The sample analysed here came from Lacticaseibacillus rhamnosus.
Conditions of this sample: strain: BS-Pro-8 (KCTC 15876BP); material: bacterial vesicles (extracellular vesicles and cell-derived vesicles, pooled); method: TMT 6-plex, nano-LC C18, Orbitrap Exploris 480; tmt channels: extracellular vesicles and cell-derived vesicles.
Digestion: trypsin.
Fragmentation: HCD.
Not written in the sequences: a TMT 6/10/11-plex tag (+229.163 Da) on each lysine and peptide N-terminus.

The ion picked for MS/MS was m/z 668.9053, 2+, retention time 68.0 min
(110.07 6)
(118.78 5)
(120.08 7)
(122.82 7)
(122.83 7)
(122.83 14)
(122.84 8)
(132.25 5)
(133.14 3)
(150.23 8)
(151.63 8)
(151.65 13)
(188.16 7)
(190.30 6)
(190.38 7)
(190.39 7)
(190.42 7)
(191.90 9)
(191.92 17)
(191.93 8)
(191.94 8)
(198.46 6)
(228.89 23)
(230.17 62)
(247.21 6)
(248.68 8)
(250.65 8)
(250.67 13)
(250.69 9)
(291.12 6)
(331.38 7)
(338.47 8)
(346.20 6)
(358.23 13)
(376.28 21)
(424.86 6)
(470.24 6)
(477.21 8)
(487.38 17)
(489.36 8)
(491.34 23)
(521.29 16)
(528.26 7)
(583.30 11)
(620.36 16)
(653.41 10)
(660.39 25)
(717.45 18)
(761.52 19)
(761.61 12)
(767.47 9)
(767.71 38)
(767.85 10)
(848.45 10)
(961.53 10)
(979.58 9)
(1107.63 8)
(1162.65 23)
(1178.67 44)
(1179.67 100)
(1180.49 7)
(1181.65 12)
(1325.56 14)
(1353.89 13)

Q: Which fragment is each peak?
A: {"y1": 376.28, "y2": 489.36, "y4": 717.45, "y6": 979.58, "b2": 358.23, "b3": 521.29, "b4": 620.36, "b6": 848.45, "b7": 961.53, "precursor-NH3 2+": 660.39, "whole tag": 230.17}

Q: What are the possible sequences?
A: GAYVNNLK
ID confidence: very high

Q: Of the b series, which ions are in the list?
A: b2, b3, b4, b6 and b7.

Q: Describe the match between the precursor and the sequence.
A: Referenced to the computed m/z of 668.9031, the error is +3.3 ppm.